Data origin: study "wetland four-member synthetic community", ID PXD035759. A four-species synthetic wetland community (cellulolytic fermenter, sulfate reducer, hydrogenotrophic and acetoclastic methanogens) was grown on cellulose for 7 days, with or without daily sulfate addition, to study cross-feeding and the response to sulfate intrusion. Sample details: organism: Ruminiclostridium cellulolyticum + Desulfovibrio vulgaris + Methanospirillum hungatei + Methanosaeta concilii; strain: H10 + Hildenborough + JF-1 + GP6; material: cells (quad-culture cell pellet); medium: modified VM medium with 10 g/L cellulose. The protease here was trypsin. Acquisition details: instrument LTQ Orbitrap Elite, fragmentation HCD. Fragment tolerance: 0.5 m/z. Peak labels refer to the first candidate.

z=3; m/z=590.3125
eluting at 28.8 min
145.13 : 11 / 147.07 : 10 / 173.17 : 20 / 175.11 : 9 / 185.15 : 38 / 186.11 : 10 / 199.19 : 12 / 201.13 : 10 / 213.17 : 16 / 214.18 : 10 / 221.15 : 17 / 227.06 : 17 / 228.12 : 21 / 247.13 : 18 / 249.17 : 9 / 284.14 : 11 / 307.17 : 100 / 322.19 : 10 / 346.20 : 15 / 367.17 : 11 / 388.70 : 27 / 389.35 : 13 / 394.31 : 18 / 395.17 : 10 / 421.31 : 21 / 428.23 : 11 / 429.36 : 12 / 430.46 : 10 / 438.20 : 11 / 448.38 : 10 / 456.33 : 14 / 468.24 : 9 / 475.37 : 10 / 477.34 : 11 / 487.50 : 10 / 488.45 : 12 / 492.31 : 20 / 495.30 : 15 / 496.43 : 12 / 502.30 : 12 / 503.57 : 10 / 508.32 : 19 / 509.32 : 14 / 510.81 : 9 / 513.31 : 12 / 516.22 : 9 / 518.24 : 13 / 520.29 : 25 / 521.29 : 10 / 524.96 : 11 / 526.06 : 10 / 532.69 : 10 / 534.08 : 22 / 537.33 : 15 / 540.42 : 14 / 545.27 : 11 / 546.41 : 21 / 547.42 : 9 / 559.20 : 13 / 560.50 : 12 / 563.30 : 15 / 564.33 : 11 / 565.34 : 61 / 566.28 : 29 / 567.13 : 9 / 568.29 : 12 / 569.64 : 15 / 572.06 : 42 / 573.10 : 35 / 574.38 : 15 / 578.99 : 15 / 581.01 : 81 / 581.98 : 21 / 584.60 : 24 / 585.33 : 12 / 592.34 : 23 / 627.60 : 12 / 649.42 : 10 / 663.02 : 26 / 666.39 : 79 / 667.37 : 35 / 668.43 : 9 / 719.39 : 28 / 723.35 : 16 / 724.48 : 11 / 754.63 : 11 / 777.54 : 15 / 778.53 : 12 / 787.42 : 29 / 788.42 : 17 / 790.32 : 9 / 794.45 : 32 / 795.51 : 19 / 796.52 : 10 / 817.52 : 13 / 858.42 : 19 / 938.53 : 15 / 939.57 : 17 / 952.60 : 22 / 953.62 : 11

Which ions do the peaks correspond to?
175.11 = y1, 228.12 = b2, 322.19 = y2, 421.31 = y3, 448.38 = y8++, 488.45 = b9++, 492.31 = b4, 508.32 = y4, 565.34 = y5, 566.28 = y5 iso1, 574.38 = b5-NH3, 581.01 = y11-H2O++, 666.39 = y6, 667.37 = y6 iso1, 794.45 = y7, 795.51 = y7 iso1, 817.52 = b7, 952.60 = y9, 953.62 = y9 iso1

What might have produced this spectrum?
{"VKYTVPEGTQTGSVFR": 0.99}

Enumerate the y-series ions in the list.
y1, y2, y3, y4, y5, y6, y7, y8 and y9.